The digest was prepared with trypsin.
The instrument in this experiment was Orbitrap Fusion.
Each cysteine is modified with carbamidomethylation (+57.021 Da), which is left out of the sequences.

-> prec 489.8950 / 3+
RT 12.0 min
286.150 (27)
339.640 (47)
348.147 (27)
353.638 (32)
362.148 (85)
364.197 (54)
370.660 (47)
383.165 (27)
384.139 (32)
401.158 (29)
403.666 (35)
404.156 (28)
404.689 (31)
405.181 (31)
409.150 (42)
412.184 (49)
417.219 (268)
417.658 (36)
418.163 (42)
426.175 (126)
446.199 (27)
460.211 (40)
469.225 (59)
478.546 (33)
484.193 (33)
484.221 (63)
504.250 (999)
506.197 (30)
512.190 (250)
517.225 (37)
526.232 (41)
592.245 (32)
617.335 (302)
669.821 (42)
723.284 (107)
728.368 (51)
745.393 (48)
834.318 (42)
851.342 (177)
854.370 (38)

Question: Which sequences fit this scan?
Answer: MDHQPNQLSGGQR [near certain, 99%]

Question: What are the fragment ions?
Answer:
504.250 y_5
617.335 y_6
417.219 y_4
512.190 b_4
851.342 b_7
426.175 b_7++
723.284 b_6
362.148 b_6++
484.221 parent-NH3+++
364.197 y_7-H2O++
728.368 y_7-NH3
745.393 y_7
834.318 b_7-NH3
526.232 b_9++
517.225 b_9-H2O++
417.658 b_7-NH3++
484.193 a_4
286.150 y_2-NH3

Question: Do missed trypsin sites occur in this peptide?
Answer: Zero missed sites.

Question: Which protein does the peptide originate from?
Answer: ABC transporter ATP-binding protein (EJB19_12375, A0AA94F0X9, Flavobacterium columnare), residues 139 to 151; the same sequence is also encoded elsewhere (other genes: 5).

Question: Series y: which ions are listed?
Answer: y4, y5, y6 and y7.